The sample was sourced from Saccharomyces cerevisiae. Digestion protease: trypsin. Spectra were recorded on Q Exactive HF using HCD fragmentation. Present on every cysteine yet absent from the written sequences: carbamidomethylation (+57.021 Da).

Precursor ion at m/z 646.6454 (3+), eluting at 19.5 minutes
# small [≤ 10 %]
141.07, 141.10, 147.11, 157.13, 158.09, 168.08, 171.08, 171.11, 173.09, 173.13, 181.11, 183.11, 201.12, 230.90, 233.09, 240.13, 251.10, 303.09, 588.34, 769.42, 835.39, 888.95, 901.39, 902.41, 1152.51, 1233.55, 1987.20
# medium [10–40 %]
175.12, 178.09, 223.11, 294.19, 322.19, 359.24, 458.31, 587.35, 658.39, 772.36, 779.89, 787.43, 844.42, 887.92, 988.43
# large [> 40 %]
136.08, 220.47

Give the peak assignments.
136.08 [imm. Y], 158.09 [y1-NH3], 171.11 [internal GI], 175.12 [y1], 223.11 [a2], 233.09 [b2-H2O], 251.10 [b2], 359.24 [y3], 458.31 [y4], 587.35 [y5], 658.39 [y6], 769.42 [y7-H2O], 779.89 [y14 2+], 787.43 [y7], 844.42 [y15 2+], 887.92 [y16 2+]

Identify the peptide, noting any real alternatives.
{"YSEGIRSENDEAEVALR": "almost certain"}

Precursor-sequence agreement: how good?
Theoretical m/z = 646.6448, thus error = +0.9 ppm.

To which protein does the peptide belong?
E3 ubiquitin-protein ligase linker protein MMS1 (MMS1, Q06211), residues 1253 to 1269.

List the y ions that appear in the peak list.
y1, y3, y4, y5, y6, y7, y14, y15 and y16.

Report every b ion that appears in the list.
b2.